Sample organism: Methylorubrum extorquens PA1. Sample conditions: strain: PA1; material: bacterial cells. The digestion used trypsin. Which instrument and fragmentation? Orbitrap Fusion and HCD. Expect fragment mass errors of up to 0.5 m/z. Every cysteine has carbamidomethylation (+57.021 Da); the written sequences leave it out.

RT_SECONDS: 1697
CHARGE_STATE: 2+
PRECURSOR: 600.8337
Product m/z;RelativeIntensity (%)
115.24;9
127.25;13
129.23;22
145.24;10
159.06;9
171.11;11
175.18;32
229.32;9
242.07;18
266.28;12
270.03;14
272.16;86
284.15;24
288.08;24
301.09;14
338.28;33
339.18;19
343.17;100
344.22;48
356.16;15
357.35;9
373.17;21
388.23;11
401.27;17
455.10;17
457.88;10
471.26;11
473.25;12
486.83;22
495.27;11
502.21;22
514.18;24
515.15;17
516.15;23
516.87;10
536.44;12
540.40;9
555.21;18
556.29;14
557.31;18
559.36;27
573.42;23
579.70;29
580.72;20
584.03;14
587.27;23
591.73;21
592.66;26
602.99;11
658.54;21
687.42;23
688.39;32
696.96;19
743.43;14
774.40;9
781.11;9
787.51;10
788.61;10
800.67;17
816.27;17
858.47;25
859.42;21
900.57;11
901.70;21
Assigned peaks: y1+ +R (175.18) | y3+ +PA (343.17) | y5+ +TD (559.36) | y6+ +K (687.42) | b3+ +ATD (288.08) | b4+ +L (401.27) | b7+ +LKT (743.43) | b8+ +D (858.47) | b3-H2O+ (270.03) | a4+ (373.17)
Candidate peptides:
#1 ATDLLKTDPAR | 99%
Formula: C51H89N15O18
Bonds covered: 7 of 10
Neutral mass: 1199.653 Da